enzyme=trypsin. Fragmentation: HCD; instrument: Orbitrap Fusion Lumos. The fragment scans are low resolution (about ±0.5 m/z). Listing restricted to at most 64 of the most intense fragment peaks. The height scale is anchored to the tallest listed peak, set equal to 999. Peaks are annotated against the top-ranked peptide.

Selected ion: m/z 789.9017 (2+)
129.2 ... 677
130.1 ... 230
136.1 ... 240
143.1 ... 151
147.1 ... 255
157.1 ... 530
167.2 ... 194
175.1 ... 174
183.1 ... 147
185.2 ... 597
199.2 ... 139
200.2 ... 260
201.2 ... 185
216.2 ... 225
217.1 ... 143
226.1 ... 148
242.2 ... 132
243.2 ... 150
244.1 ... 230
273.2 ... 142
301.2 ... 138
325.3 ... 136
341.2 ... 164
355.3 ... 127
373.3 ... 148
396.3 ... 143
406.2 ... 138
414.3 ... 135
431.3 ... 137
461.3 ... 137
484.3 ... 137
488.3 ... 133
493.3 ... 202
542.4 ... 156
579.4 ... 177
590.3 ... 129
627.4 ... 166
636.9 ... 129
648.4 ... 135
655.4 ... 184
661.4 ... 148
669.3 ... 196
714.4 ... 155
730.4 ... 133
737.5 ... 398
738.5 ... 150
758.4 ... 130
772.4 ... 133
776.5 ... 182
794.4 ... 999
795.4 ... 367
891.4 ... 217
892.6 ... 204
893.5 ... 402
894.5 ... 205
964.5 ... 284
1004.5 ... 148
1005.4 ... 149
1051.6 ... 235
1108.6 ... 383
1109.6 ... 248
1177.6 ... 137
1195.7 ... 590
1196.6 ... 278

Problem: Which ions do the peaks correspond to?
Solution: 147.1 = y1; 406.2 = y3; 493.3 = y4; 737.5 = y6; 794.4 = y7; 893.5 = y8; 964.5 = y9; 1051.6 = y10; 1108.6 = y11; 1195.7 = y12; 185.2 = b2; 129.2 = y1-H2O; 776.5 = y7-H2O; 1177.6 = y12-H2O; 167.2 = b2-H2O; 669.3 = b8-NH3; 157.1 = a2; 738.5 = y6 M+1; 795.4 = y7 M+1; 894.5 = y8 M+1; 1109.6 = y11 M+1; 1196.6 = y12 M+1

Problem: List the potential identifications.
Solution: AIAQSGSAVGPFSC[Carbamidomethyl]VK
Probability correct: 99%

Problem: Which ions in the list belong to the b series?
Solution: b2.

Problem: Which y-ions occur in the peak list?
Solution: y1, y3, y4, y6, y7, y8, y9, y10, y11 and y12.

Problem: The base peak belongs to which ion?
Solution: m/z 794.4 is assigned as y7, that is, the last 7 residues (GPFSCVK), charge 1+.